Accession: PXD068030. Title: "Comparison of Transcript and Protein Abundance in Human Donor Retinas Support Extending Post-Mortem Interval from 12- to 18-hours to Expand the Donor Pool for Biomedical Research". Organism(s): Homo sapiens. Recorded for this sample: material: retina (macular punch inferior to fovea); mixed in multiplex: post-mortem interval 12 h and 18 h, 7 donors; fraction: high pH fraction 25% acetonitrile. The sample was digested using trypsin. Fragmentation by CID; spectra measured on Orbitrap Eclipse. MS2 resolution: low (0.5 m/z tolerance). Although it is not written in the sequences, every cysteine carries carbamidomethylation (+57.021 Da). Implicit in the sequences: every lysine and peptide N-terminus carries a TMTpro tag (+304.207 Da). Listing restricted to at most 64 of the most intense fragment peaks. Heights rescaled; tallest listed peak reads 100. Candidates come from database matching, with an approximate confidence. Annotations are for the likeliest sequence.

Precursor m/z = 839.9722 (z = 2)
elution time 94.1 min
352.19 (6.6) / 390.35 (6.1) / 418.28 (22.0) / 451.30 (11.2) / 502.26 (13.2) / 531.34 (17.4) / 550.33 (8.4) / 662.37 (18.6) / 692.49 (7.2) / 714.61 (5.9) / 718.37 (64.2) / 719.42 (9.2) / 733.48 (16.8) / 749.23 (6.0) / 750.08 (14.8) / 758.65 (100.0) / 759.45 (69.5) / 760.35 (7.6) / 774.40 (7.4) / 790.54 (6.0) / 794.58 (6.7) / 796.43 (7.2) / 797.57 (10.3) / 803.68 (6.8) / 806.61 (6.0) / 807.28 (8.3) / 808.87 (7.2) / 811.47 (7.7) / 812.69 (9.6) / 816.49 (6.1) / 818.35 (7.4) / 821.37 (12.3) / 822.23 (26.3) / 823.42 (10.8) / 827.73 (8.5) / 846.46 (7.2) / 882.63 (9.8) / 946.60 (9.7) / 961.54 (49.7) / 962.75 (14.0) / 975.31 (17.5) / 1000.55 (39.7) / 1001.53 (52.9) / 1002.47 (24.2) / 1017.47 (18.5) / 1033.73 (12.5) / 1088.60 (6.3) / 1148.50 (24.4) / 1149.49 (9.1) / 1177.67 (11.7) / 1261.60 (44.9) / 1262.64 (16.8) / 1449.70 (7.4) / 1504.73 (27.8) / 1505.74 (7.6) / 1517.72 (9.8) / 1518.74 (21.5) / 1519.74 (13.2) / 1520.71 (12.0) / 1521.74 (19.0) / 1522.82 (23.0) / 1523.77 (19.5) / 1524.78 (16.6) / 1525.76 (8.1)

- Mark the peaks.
  502.26 = y4 | 718.37 = y6 +SE | 1017.47 = y9 +AID | 1148.50 = y10 +M | 1261.60 = y11 +L | 418.28 = b1 +I | 531.34 = b2 +L | 662.37 = b3 +M | 733.48 = b4 +A | 846.46 = b5 +I | 961.54 = b6 +D | 1177.67 = b8 +SE | 1504.73 = b11 +LVD | 390.35 = a1 | 719.42 = y6 isotope | 1149.49 = y10 isotope | 1262.64 = y11 isotope | 1505.74 = b11 isotope

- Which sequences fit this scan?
    ILMAIDSELVDR (prob. 0.99)